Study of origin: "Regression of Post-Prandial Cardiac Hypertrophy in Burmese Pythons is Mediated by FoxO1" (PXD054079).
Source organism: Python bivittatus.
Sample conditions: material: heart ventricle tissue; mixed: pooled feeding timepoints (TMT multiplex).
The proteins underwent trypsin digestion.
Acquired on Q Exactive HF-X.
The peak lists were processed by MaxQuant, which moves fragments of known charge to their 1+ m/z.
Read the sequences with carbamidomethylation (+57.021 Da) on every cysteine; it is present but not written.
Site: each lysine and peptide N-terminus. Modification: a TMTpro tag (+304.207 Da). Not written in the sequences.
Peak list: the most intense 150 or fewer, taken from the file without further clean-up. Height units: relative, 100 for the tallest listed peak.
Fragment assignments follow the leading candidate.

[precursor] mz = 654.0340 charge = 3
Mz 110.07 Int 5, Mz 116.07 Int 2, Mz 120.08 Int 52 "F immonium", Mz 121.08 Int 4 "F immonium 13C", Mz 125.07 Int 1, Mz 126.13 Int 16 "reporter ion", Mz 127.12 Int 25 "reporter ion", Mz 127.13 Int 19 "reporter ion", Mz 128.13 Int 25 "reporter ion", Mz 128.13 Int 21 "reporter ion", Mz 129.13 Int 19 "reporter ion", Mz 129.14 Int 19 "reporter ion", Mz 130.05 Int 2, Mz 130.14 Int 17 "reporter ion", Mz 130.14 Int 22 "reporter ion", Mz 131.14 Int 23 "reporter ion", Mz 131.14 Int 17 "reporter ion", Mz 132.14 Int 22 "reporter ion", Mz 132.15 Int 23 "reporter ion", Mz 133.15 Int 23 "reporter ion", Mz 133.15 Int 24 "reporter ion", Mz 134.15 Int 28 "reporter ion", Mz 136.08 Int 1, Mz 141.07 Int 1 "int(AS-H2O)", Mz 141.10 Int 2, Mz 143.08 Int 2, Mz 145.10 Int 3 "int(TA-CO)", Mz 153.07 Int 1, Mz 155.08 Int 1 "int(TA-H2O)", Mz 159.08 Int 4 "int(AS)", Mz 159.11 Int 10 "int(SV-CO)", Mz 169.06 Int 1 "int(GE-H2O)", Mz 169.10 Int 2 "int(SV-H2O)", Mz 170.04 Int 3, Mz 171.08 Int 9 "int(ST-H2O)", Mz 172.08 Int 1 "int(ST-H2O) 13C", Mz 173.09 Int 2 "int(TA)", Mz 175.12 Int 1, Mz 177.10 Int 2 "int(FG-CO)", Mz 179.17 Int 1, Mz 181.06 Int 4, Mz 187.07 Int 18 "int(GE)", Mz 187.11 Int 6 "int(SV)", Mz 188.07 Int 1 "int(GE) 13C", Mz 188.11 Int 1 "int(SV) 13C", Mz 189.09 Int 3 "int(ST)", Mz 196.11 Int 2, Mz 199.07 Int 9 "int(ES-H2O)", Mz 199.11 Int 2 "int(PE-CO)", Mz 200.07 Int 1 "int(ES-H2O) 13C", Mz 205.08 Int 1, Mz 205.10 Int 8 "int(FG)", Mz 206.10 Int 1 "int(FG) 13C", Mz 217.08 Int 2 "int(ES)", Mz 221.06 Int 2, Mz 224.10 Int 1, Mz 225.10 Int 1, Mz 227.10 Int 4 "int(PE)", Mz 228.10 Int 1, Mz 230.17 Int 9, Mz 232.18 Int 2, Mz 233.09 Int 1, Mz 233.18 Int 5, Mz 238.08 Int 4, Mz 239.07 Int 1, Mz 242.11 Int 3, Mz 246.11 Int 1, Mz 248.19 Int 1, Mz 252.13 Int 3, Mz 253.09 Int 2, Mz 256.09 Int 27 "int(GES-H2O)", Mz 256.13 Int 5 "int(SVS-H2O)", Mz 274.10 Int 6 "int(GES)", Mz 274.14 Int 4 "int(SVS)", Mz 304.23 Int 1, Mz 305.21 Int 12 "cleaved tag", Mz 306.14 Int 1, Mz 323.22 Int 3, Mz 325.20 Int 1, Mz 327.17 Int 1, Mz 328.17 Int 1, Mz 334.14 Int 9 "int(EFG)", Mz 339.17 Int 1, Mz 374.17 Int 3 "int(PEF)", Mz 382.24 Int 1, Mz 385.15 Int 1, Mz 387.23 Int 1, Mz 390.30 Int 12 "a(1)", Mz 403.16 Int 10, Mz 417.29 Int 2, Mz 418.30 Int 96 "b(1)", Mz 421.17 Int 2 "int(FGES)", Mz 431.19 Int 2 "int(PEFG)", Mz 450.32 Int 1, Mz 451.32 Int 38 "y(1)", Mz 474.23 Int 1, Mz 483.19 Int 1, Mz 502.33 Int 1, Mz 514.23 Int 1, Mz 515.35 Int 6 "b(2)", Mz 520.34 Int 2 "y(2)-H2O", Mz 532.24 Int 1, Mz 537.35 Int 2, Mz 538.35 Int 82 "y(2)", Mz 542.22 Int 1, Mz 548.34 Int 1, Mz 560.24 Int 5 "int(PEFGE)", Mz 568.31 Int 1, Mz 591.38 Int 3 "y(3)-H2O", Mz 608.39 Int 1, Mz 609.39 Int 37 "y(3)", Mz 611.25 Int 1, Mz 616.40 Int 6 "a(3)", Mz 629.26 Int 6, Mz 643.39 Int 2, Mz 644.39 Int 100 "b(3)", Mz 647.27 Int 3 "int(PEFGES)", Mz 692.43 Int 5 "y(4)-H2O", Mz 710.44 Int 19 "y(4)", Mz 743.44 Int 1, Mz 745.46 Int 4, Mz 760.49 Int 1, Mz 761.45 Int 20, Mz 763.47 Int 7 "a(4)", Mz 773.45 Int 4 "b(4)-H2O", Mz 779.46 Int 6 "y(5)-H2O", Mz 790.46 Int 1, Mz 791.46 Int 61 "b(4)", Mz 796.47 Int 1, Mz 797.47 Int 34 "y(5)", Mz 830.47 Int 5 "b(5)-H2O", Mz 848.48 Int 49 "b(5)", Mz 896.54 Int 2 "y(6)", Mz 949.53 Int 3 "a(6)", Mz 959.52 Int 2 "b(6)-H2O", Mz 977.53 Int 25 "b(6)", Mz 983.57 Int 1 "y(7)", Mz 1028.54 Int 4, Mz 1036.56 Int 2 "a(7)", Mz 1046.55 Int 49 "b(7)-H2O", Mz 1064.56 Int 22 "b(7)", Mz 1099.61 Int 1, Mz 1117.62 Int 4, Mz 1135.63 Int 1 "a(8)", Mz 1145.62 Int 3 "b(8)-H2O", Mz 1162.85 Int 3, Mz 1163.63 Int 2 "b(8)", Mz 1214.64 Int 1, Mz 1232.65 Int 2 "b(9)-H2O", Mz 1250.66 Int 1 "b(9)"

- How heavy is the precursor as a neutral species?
  1959.080 Da, calculated as (m/z − 1.00728) × 3.

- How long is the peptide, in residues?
  It has 13 residues.

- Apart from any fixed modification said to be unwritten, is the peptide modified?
  None to report.

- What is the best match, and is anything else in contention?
  LPEFGESVSTASK
P(correct): 99%

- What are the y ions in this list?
  y1, y2, y3, y4, y5, y6 and y7.

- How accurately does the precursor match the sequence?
  The m/z calculates to 654.0343, so the error is -0.4 ppm.

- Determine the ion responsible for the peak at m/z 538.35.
  Peak m/z 538.35 -> y(2): the last 2 residues (SK), charge 1+.

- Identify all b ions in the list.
  b1, b2, b3, b4, b5, b6, b7, b8 and b9.